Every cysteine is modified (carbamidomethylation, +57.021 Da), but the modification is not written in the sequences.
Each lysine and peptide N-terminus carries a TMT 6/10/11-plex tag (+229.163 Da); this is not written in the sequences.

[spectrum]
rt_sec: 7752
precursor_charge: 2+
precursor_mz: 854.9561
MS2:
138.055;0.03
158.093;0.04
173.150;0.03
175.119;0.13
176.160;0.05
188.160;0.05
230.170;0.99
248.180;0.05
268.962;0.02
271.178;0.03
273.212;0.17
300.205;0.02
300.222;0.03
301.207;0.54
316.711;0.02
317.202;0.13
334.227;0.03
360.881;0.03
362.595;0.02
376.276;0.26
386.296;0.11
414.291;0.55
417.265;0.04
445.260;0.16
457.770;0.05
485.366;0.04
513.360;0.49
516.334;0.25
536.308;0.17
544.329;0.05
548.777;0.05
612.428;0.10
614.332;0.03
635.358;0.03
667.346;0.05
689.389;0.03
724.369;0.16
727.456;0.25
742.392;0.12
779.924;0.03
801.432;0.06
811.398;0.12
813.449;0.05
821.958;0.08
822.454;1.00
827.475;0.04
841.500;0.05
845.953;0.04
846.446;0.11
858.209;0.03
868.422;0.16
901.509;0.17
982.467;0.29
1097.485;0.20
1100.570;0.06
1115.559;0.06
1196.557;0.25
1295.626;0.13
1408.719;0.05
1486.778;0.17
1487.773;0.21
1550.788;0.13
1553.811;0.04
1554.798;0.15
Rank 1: ALVVDNGSGMCK
Estimated confidence: very high
Modifications: only the fixed ones; Molecular formula: C66[13C]8H127N17[15N]2O22S2; Precursor error: -4.5 ppm; Bonds covered: 11 of 11; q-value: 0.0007; Peptide ends: one end was not made by the enzyme; Stretches of unproven order: none
Annotated peaks:
y1+ 376.276
y2+ 536.308
y3+ 667.346
y4+ 724.369
y5+ 811.398
y6+ 868.422
y7+ 982.467
y8+ 1097.485
y9+ 1196.557
y10+ 1295.626
y11+ 1408.719
b1+ 301.207
b2+ 414.291
b3+ 513.360
b4+ 612.428
b5+ 727.456
b6+ 841.500
a1+ 273.212
a2+ 386.296
a3+ 485.366
parent-H2O++ 845.953
parent-NH3++ 846.446
tag ion 230.170

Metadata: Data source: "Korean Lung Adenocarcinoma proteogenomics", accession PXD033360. This sample is of Homo sapiens origin. Sample conditions: material: lung tissue; clinical group: never-smoker lung adenocarcinoma without EGFR or ALK alteration; extract: tryptic peptides, high-pH reversed-phase fraction, global proteome; fraction: 7. The proteins underwent trypsin digestion. Which instrument and fragmentation? Q Exactive and HCD.